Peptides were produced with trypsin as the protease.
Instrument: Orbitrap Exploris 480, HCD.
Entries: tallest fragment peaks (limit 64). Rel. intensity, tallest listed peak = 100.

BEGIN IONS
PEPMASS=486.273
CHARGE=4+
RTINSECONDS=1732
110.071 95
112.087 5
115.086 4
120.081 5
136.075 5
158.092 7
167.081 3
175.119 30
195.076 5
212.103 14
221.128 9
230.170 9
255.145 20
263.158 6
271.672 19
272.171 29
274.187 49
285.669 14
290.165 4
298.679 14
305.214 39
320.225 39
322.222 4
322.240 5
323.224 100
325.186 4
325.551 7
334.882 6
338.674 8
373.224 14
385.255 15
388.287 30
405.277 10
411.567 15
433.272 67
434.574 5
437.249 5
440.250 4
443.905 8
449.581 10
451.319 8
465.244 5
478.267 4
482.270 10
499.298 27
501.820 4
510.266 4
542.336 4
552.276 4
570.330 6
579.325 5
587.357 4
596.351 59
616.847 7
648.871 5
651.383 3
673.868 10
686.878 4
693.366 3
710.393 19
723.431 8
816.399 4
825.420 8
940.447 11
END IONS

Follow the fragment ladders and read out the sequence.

The 4+ precursor at m/z 486.273 corresponds to a neutral mass of 1941.063 Da.

y series, C-terminal end first, starting from the mass of water plus a proton (19.018):
y1 175.119: +156.101 = R
y2 272.171: +97.052 = P
y3 385.255: +113.084 = L/I
y4 499.298: +114.043 = N
y5 596.351: +97.053 = P
y6 710.393: +114.042 = N
y7 825.420: +115.027 = D
y8 940.447: +115.027 = D
Between the last y ion and the whole peptide (MH+): 1001.62 = unidentified residues

Reading from the N-terminal end, the b series starts at a proton (1.007):
b1 433.272: +432.265 = Q with the terminal +304.21
b2 570.330: +137.058 = H

Between the cleavages of b 570.330 and y 940.447, by the precursor mass: 432.30 = K(+304.21)

The match is (+304.21)-QHK(+304.21)DDNPNLPR (calculated mass 1941.068 Da). The mass differences alone cannot distinguish L from I.

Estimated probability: 99%
Labelled peaks: imm. H at 110.071; imm. R-NH3 at 112.087; y1-NH3 at 158.092; y1 at 175.119; int(NP) at 212.103; y2-NH3 at 255.145; y2 at 272.171; b2²⁺ at 285.669; y5-NH3²⁺ at 290.165; y5²⁺ at 298.679; intact tag at 305.214; int(PNL) at 325.186; b3³⁺ at 334.882; b4³⁺ at 373.224; y3 at 385.255; a1 at 405.277; b5³⁺ at 411.567; b1 at 433.272; b6³⁺ at 449.581; y4-NH3 at 482.270; y4 at 499.298; b3²⁺ at 501.820; a2 at 542.336; b2 at 570.330; y5-NH3 at 579.325; y5 at 596.351; b5²⁺ at 616.847; b6²⁺ at 673.868; y9²⁺ at 686.878; y6-NH3 at 693.366; y6 at 710.393; y7 at 825.420; y8 at 940.447